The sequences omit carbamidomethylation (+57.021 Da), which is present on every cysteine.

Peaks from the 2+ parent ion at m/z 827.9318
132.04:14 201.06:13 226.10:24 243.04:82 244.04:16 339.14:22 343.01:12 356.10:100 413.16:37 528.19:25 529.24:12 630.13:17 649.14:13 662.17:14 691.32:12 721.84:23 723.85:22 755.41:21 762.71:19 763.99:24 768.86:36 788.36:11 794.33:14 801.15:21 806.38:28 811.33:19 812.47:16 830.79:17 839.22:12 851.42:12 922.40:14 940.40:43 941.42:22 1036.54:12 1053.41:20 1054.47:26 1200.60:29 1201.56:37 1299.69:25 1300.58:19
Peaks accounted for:
413.16,y3 +HEK
528.19,y4 +D
940.40,y8
1053.41,y9 +I
1200.60,y10 +F
1299.69,y11 +V
243.04,b2 +NQ
356.10,b3 +L
922.40,y8-H2O
1036.54,y9-NH3
226.10,b2-NH3
339.14,b3-NH3
755.41,y6 or b7-NH3
529.24,y4 13C
941.42,y8 13C
1300.58,y11 13C
Sequence: NQLVFIGQNLDHEK, 99%
Molecular formula: C73H115N21O23 | Calculated mass: 1653.8475 Da | Precursor error: +1.0 ppm | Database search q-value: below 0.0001 | From protein: Cobalamin synthesis protein, P47K (Tery_0441, Q119C4) | Precursor neutral mass: 1653.849 Da | Order not fixed by the main ion series: N1-Q2, G7-L10, H12-K14

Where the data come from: Species sampled: Trichodesmium erythraeum IMS101. The enzyme used for digestion was trypsin. Measurements were performed with Orbitrap Fusion as the instrument. MS2 resolution: low (0.5 m/z tolerance).